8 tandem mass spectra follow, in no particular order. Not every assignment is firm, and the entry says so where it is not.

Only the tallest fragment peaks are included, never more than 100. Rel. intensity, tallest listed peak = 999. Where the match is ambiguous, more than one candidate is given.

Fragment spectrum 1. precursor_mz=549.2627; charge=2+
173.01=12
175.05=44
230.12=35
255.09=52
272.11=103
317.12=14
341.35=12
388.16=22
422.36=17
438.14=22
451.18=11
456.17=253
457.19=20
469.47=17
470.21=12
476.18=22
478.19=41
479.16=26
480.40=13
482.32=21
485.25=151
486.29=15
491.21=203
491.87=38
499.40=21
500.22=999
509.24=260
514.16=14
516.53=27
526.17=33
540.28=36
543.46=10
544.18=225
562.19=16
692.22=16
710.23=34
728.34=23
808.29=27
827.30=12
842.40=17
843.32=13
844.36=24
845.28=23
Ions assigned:
- 175.05: y1
- 255.09: y2-NH3
- 272.11: y2
- 388.16: b2
- 438.14: y4-H2O
- 456.17: y4
- 457.19: b3-H3PO4
- 500.22: p-H3PO4 2+
- 526.17: y5-NH3
- 540.28: p-H2O 2+
- 544.18: b4-H3PO4
- 710.23: y6
- 728.34: b6-H3PO4
- 808.29: b6-H2O
Proposed sequence: [+229.1629]-SAS[+79.9663]SPSPR (confidence 45%); or [+229.1629]-SASSPS[+79.9663]PR (confidence 30%); or [+229.1629]-SASS[+79.9663]PSPR (confidence 20%)

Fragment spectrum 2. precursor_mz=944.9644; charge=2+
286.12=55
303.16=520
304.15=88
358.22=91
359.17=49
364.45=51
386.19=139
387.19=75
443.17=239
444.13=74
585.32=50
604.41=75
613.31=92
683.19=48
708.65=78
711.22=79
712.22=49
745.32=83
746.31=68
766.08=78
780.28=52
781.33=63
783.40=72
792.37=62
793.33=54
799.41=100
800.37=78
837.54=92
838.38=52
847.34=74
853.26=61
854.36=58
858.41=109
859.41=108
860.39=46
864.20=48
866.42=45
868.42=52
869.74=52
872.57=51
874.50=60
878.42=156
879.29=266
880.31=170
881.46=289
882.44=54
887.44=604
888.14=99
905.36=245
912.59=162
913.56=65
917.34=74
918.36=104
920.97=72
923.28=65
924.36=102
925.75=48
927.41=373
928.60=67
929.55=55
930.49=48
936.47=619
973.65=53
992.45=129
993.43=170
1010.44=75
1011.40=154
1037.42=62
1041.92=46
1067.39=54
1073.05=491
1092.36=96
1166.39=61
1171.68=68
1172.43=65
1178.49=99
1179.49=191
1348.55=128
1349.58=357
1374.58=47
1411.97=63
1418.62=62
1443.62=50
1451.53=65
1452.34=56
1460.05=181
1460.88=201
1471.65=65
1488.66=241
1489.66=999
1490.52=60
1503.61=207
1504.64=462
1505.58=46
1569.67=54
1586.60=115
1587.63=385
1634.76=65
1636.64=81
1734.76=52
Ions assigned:
- 286.12: y2-NH3
- 303.16: y2
- 443.17: b3-H3PO4
- 444.13: b3-H3PO4 iso1
- 604.41: y5
- 613.31: b5-H3PO4
- 683.19: a5
- 711.22: b5
- 780.28: b6-H2O
- 792.37: y7
- 799.41: b7-H3PO4
- 879.29: y8 or b7-H2O
- 912.59: b8-H3PO4
- 913.56: b8-H3PO4 iso1
- 992.45: y9
- 1010.44: b8
- 1166.39: b10-H2O
- 1178.49: y11
- 1348.55: y13
- 1418.62: y14-NH3
- 1471.65: b13
- 1488.66: b14-H3PO4
- 1586.60: b14
Proposed sequence: [+229.1629]-S[+79.9663]GSGISVISSTSVDQR (confidence 50%); or [+229.1629]-SGS[+79.9663]GISVISSTSVDQR (confidence 50%)

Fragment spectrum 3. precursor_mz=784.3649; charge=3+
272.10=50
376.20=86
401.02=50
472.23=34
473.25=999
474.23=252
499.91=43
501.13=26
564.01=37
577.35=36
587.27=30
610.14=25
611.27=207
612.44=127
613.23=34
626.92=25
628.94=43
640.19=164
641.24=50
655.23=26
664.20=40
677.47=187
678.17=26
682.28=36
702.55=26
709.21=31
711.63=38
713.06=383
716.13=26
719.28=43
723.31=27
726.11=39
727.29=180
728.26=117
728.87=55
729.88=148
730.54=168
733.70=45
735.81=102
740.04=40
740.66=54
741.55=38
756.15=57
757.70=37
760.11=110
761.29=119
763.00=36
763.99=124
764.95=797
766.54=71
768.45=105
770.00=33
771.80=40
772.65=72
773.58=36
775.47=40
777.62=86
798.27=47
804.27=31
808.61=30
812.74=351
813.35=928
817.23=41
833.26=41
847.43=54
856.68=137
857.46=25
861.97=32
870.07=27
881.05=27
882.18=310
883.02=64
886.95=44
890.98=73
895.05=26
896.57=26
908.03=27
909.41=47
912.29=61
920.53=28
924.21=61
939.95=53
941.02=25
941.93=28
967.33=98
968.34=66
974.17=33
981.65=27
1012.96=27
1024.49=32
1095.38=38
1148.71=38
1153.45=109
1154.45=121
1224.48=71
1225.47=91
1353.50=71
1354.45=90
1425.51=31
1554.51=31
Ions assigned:
- 376.20: y1
- 473.25: y2
- 474.23: y2 iso1
- 640.19: y3
- 641.24: y3 iso1
- 677.47: b11 2+
- 713.06: b12 2+
- 727.29: y4
- 763.99: b14-H3PO4 2+
- 764.95: y13-H3PO4 2+
- 768.45: b13-H2O 2+
- 798.27: y5
- 813.35: b14 2+
- 856.68: b15 2+
- 890.98: b16-H3PO4 2+
- 909.41: y6-H2O
- 967.33: b7
- 968.34: b7 iso1
- 1024.49: b8
- 1153.45: b9
- 1224.48: b10
- 1353.50: b11
Proposed sequence: [+229.1629]-ASLGS[+79.9663]LEGEAEAEASS[+79.9663]PK[+229.1629] (confidence 60%); or [+229.1629]-AS[+79.9663]LGSLEGEAEAEASS[+79.9663]PK[+229.1629] (confidence 35%)

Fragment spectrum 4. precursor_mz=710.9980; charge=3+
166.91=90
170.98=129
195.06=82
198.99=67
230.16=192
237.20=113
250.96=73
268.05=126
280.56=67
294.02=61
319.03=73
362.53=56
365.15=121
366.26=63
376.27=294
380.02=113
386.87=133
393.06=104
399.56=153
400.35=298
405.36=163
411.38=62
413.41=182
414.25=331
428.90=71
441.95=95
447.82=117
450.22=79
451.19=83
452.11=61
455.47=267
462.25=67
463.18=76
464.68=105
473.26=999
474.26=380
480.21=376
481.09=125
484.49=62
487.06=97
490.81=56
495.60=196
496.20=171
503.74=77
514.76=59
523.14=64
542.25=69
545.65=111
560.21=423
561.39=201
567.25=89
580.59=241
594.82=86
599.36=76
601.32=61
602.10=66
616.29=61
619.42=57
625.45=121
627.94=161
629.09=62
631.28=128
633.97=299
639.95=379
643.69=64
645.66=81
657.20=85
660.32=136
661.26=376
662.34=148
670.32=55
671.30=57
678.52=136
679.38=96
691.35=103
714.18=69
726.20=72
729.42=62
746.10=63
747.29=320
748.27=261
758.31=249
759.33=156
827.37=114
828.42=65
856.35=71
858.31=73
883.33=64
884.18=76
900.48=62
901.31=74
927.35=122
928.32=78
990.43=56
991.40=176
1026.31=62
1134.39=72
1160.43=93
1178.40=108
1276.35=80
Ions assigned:
- 237.20: y2 2+
- 365.15: a1
- 376.27: y1
- 393.06: b1
- 414.25: y6-H3PO4 2+
- 462.25: b2-H2O
- 473.26: y2
- 474.26: y2 iso1
- 480.21: b2
- 481.09: b2 iso1
- 542.25: y3-H2O
- 560.21: y3
- 561.39: y3 iso1
- 594.82: b8-H2O 2+ or y9-H3PO4 2+
- 643.69: y9 2+
- 660.32: b4-H2O
- 661.26: y4
- 662.34: y4 iso1
- 747.29: b5-H3PO4
- 758.31: y5
- 759.33: y5 iso1
- 827.37: y6-H3PO4 or b5-H2O
- 990.43: y7-H3PO4
Proposed sequence: [+229.1629]-YSPTS[+79.9663]PTYS[+79.9663]PTSPK[+229.1629] (confidence 85%); or [+229.1629]-YSPTSPT[+79.9663]YS[+79.9663]PTSPK[+229.1629] (confidence 10%)

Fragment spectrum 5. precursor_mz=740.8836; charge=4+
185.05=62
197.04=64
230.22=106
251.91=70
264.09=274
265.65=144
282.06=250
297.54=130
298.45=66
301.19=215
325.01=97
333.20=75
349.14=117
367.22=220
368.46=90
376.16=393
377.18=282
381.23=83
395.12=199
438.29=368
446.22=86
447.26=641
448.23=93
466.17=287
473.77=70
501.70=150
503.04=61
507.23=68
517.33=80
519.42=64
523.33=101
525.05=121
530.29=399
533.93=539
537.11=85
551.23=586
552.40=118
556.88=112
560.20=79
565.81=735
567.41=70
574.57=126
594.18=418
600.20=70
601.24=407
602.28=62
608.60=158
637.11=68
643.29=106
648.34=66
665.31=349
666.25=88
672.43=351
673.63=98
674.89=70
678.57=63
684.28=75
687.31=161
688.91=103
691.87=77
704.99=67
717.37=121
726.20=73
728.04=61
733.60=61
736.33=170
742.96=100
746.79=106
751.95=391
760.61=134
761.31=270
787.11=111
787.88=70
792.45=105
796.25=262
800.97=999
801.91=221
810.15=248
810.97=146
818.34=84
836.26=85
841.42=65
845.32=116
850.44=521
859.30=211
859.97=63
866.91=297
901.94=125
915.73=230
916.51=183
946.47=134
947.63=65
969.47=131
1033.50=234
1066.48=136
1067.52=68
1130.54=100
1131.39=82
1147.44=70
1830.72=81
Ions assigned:
- 297.54: y3 2+
- 301.19: b1
- 333.20: y4 2+
- 376.16: y1
- 381.23: b5 2+
- 438.29: b2
- 447.26: y2
- 448.23: y2 iso1
- 473.77: b7 2+
- 523.33: a3
- 551.23: b3
- 552.40: b3 iso1
- 565.81: y9 2+
- 574.57: b9 2+
- 594.18: y3
- 648.34: b4
- 665.31: y4
- 666.25: y4 iso1
- 688.91: b11-H3PO4 2+
- 717.37: b12-H3PO4 2+
- 736.33: y5
- 761.31: b5 or b13-H3PO4 2+
- 800.97: b13-H2O 2+
- 810.15: b13 2+ or b14-H3PO4 2+
- 818.34: b6
- 850.44: b14-H2O 2+
- 859.30: b14 2+
- 866.91: b15-H3PO4 2+
- 946.47: b7
- 947.63: b7 iso1
- 1033.50: y8 or b8
- 1130.54: y9
- 1131.39: y9 iso1
- 1147.44: b9
- 1830.72: b15
Proposed sequence: [+229.1629]-AHLPLGQSNS[+79.9663]C[+57.0215]GSVLPPSLAAM[+15.9949]AK[+229.1629] (confidence 70%); or [+229.1629]-AHLPLGQS[+79.9663]NSC[+57.0215]GSVLPPSLAAM[+15.9949]AK[+229.1629] (confidence 25%)

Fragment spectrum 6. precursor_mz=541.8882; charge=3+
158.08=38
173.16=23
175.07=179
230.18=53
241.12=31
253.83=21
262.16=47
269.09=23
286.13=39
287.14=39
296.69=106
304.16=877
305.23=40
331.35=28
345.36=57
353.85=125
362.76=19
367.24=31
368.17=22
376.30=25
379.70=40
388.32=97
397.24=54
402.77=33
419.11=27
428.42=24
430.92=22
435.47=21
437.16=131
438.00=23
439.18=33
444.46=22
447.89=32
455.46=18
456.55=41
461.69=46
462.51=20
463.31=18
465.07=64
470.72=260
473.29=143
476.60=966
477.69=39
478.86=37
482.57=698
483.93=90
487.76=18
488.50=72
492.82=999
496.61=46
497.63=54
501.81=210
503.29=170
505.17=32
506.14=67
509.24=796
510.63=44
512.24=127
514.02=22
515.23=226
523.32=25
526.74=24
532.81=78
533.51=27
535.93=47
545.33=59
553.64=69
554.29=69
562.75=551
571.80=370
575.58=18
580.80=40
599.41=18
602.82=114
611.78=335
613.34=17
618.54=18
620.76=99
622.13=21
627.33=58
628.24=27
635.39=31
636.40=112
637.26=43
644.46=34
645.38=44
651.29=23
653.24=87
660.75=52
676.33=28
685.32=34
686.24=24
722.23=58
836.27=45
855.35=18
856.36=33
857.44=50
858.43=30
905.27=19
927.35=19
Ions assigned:
- 175.07: y1
- 296.69: b3-H3PO4 2+
- 304.16: y2
- 353.85: b4-H3PO4 2+
- 367.24: b1
- 419.11: y3
- 437.16: b5-H3PO4 2+
- 483.93: b9 3+
- 506.14: y4
- 509.24: p-H3PO4 3+
- 523.32: b2
- 554.29: b7-H3PO4 2+
- 611.78: b8-H3PO4 2+
- 653.24: y5
- 676.33: b9-H3PO4 2+
- 722.23: y6-H3PO4
- 836.27: y7-H3PO4
Proposed sequence: [+229.1629]-HRS[+79.9663]NS[+79.9663]FSDER (confidence 95%)

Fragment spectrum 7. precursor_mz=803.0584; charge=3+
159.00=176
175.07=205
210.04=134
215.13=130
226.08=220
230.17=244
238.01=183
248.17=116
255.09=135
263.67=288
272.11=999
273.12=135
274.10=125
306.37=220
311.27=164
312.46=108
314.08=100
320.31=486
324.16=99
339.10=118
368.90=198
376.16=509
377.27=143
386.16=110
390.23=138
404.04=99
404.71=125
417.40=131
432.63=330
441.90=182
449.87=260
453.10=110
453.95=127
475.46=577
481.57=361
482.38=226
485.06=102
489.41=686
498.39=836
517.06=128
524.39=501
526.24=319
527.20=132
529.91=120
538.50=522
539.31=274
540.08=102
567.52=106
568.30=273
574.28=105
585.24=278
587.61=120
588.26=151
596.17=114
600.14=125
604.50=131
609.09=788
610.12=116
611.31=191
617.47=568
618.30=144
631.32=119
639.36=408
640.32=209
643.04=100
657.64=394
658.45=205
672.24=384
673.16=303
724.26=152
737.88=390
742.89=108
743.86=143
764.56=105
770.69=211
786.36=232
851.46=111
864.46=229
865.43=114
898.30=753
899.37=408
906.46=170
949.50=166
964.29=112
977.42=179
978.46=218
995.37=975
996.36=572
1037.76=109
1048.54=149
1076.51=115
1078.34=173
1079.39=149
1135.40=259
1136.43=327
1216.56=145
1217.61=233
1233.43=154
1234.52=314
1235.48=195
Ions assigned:
- 175.07: y1
- 255.09: y2-NH3
- 263.67: b3-H3PO4 2+
- 272.11: y2
- 320.31: b4-H3PO4 2+
- 386.16: b1
- 432.63: b7-H3PO4 2+
- 489.41: b8-H3PO4 2+
- 498.39: y9 2+
- 526.24: b3-H3PO4
- 527.20: b3-H3PO4 iso1
- 538.50: b8 2+
- 567.52: b10-H3PO4 2+
- 585.24: y5
- 617.47: y11 2+
- 639.36: b4-H3PO4
- 640.32: b4-H3PO4 iso1
- 672.24: y6
- 770.69: p-H3PO4 3+
- 864.46: b7-H3PO4
- 865.43: b7-H3PO4 iso1
- 898.30: y8
- 899.37: y8 iso1
- 977.42: y9-H2O
- 995.37: y9
- 996.36: y9 iso1
- 1076.51: b9-H3PO4
- 1233.43: y11
Proposed sequence: [+229.1629]-RAS[+79.9663]LPAGLVGT[+79.9663]PPESPSEPR (confidence 99%)

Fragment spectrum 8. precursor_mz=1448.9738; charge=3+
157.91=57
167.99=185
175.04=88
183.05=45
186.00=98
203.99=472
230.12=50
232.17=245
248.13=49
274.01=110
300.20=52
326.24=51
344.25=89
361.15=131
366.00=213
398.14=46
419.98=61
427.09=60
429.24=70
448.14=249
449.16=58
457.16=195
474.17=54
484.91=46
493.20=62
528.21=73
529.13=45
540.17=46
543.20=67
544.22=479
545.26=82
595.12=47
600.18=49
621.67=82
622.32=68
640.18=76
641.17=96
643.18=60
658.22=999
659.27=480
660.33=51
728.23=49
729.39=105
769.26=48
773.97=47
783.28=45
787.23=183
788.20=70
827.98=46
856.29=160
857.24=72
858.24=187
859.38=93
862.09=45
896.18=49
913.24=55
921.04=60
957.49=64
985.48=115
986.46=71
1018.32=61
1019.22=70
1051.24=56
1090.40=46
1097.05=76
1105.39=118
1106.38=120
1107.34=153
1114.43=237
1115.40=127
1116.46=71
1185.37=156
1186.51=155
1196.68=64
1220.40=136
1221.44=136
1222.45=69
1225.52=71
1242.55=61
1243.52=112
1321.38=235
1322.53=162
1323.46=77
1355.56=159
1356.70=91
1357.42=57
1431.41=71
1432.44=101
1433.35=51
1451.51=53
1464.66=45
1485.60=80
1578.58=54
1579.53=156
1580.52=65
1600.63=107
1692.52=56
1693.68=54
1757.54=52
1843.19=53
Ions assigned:
- 175.04: y1
- 232.17: y2
- 361.15: y3
- 429.24: a2
- 448.14: y4
- 449.16: y4 iso1
- 457.16: b2
- 543.20: y5-H2O
- 544.22: b3
- 545.26: b3 iso1
- 621.67: b10 2+
- 640.18: y6-H2O
- 641.17: b4 or y6-NH3
- 658.22: y6
- 659.27: y6 iso1
- 728.23: b5
- 769.26: y7-H2O
- 787.23: y7
- 788.20: y7 iso1
- 856.29: b6
- 857.24: b6 iso1
- 858.24: y8
- 859.38: y8 iso1
- 985.48: b7
- 986.46: b7 iso1
- 1018.32: y9
- 1105.39: y10
- 1106.38: b20-H3PO4 2+
- 1114.43: b8
- 1115.40: b8 iso1
- 1185.37: b9
- 1220.40: y11
- 1225.52: b10-NH3
- 1242.55: b10
- 1321.38: y12
- 1322.53: y12 iso1
- 1355.56: b11
- 1356.70: b11 iso1
- 1432.44: y13-NH3
- 1433.35: y13-NH3 iso1
- 1578.58: y14
Proposed sequence: [+229.1629]-NLSPSQEEAGLEDGVS[+79.9663]GEISDTELEQTDSC[+57.0215]AEPLSEGR (confidence 45%); or [+229.1629]-NLSPSQEEAGLEDGVSGEIS[+79.9663]DTELEQTDSC[+57.0215]AEPLSEGR (confidence 35%); or [+229.1629]-NLSPSQEEAGLEDGVSGEISDT[+79.9663]ELEQTDSC[+57.0215]AEPLSEGR (confidence 15%)

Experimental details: Organism of origin: Homo sapiens. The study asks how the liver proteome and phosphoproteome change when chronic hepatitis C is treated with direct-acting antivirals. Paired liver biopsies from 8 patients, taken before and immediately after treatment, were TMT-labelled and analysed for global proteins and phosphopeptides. The data come from Orbitrap Fusion. Fragments were measured at unit resolution, so match them within 0.5 m/z.